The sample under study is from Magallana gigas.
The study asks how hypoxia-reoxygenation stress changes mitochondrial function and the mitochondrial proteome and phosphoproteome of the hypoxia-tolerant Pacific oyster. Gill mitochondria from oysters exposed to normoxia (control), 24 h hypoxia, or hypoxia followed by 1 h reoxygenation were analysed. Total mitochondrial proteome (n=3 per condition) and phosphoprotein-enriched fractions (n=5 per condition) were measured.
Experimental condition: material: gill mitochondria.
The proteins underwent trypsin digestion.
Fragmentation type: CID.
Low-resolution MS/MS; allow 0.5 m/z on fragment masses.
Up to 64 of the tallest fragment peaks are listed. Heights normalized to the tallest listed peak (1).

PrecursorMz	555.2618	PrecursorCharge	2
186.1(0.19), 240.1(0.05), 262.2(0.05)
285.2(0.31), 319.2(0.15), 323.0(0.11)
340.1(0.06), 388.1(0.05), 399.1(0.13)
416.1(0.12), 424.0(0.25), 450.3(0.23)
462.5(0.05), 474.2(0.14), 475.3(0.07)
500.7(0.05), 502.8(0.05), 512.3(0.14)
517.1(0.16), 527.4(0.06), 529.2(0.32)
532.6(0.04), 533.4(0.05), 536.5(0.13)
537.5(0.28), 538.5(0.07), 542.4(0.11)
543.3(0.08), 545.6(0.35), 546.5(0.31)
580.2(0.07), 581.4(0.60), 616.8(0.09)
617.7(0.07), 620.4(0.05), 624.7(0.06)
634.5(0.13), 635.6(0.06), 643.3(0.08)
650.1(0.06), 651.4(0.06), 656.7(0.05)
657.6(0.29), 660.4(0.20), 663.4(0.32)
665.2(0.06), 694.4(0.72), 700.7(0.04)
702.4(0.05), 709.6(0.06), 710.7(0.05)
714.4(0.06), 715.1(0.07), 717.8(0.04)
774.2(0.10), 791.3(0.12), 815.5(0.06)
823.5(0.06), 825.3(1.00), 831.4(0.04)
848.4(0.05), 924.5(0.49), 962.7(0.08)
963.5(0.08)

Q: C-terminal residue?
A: K, lysine.

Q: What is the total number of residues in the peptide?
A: Peptide length = 10 residues.

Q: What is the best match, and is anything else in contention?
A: ANVMIMMGDK
Certainty: very high

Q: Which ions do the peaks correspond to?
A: 262.2: y2 | 319.2: y3 | 450.3: y4 | 581.4: y5 | 694.4: y6 | 825.3: y7 | 924.5: y8 | 186.1: b2 | 285.2: b3 | 416.1: b4 | 529.2: b5 | 660.4: b6 | 791.3: b7 | 848.4: b8 | 399.1: b4-NH3 | 512.3: b5-NH3 | 643.3: b6-NH3 | 831.4: b8-NH3 | 388.1: a4

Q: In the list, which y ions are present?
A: y2, y3, y4, y5, y6, y7 and y8.

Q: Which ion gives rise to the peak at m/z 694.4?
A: The annotation at m/z 694.4 is y6, which stands for the last 6 residues (IMMGDK), charge 1+.